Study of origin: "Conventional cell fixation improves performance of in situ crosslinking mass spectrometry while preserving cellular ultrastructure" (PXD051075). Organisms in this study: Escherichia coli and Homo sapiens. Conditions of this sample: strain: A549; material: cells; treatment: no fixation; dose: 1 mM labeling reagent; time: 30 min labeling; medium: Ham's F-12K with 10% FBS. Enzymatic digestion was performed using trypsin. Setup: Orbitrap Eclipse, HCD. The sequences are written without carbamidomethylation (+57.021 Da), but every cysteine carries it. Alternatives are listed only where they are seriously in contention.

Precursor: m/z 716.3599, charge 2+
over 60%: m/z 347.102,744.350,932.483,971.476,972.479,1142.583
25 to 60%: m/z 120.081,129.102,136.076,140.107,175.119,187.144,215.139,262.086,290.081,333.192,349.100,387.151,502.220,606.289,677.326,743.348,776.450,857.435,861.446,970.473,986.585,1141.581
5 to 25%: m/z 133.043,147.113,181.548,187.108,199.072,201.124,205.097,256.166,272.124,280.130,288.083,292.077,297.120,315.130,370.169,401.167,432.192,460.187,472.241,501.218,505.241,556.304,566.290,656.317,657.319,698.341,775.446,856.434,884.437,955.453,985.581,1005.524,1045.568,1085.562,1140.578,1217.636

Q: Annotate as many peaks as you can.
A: 147.11: y(1) +K; 333.19: y(2) +W; 505.24: y(4) +GD; 606.29: y(5) +T; 677.33: y(6) +A; 861.45: y(7) +K[+56.0262]; 932.48: y(8) +A; 1045.57: y(9) +I; 272.12: b(3) +VGD; 387.15: b(4) +D; 1142.58: y(10)-H2O; 129.10: a(2); 288.08: GDD internal; 401.17: GDDI internal; 460.19: TGDW internal

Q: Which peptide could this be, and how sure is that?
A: VGDDIAK[+56.0262]ATGDWK
Confidence: high

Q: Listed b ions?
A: b3 and b4.

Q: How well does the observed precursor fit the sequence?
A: Compared with the calculated m/z (716.3594), the error amounts to +0.8 ppm.

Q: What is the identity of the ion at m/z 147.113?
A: The ion y(1) gives the peak at m/z 147.113; it corresponds to the last residue (K), charge 1+.